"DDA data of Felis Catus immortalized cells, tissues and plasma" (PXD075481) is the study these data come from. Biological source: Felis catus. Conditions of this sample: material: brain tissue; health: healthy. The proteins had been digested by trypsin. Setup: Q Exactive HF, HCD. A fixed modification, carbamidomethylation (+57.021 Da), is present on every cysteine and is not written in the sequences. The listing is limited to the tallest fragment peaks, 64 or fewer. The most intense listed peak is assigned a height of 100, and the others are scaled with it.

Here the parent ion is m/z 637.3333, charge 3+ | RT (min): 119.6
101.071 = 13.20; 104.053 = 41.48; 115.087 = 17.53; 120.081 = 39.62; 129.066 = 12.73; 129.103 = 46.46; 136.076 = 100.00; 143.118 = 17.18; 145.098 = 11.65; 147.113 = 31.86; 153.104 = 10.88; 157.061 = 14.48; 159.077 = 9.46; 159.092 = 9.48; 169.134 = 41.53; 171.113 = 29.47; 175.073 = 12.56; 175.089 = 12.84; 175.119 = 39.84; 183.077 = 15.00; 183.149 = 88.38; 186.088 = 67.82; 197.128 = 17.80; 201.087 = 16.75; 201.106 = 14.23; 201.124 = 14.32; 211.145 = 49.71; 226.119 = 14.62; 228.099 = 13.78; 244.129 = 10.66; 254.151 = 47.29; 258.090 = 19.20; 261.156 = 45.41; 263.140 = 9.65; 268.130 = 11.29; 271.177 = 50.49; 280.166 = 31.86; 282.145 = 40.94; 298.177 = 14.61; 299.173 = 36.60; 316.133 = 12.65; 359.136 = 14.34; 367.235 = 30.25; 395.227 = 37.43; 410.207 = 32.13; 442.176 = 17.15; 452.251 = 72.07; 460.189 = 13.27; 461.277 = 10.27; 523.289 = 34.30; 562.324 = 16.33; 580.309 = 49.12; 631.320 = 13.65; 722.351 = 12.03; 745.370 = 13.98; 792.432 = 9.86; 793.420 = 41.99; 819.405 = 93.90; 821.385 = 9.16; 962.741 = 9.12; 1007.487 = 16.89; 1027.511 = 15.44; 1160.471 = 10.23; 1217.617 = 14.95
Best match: (pyro)-QAVLGAGLPLSTPCTTVNK
Confidence: 90%
Other candidates: none in contention
Calculated monoisotopic mass: 1908.9979 Da | Mass error: -10.4 ppm | Matched intensity: 49% | Cleavages seen: 14 of 18 | Source protein: Acetyl-CoA acetyltransferase, mitochondrial (ACAT1, A0ABI7XE45) | Residues: 106-124 | Protein's organism: Felis catus | Precursor neutral mass: 1908.978 Da | Residues whose order the peaks leave open: Q1-A2, P9-L10, S11-T12, T16-V17
Marked peaks: 101.07 imm. Q, 129.10 y1-H2O, 147.11 y1, 183.08 b2, 186.09 internal GAG, 244.13 y2-NH3, 254.15 a3, 261.16 y2, 280.17 internal PLS-H2O, 282.15 b3, 298.18 internal PLS, 299.17 internal LGAG, 359.14 internal TPC, 367.24 a4, 395.23 b4, 410.21 y7²⁺, 452.25 b5, 460.19 internal TPCT, 461.28 y4, 523.29 b6, 562.32 y5, 580.31 b7, 722.35 y6, 819.41 y7, 1007.49 y9, 1217.62 y11